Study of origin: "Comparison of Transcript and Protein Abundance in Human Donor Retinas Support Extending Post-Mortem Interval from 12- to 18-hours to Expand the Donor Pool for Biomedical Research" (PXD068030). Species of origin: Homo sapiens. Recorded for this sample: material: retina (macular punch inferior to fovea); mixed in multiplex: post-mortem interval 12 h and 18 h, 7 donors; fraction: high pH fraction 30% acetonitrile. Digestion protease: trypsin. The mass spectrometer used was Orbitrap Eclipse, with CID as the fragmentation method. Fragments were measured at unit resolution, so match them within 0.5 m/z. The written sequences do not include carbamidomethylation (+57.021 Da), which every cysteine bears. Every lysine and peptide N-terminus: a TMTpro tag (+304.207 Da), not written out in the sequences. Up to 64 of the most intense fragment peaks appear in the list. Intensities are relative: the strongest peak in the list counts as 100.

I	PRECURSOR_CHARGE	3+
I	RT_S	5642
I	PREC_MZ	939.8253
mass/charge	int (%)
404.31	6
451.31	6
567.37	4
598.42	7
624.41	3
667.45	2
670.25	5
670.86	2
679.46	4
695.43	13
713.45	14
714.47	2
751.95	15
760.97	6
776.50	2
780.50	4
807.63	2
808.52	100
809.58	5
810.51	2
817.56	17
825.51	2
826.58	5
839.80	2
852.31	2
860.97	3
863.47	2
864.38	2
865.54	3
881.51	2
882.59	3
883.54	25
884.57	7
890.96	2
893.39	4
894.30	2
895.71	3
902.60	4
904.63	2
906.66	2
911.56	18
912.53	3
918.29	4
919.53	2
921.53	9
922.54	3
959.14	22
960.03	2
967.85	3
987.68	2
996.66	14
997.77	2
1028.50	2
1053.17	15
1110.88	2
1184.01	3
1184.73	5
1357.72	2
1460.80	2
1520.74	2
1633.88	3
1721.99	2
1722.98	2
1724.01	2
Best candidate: FAEDNFNNTYISTIGIDFK
Match probability: 99%
Elemental formula: C117[13C]14H195N25[15N]4O39
Monoisotopic mass: 2816.4518 Da
Explained intensity: 77%
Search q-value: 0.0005
Protein: Ras-related protein Rab-13 (RAB13, P51153)
Taxon: Homo sapiens
Annotation: 451.31: y1 | 598.42: y2 | 624.41: a3 | 679.46: b9 2+ | 695.43: y3-H2O | 713.45: y3 | 714.47: y3 M+1 | 751.95: b10-H2O 2+ | 760.97: b10 2+ | 808.52: b11-H2O 2+ or y4-H2O | 817.56: b11 2+ | 826.58: y4 | 860.97: b12 2+ | 865.54: y5-H2O | 881.51: b5 | 883.54: y5 | 884.57: y5 M+1 | 895.71: y13 2+ | 902.60: b13-H2O 2+ | 911.56: b13 2+ | 959.14: b14-H2O 2+ | 996.66: y6 | 997.77: y6 M+1 | 1028.50: b6 | 1053.17: b16 2+ | 1184.73: y8 | 1357.72: b9 | 1460.80: y10 | 1520.74: b10 | 1633.88: b11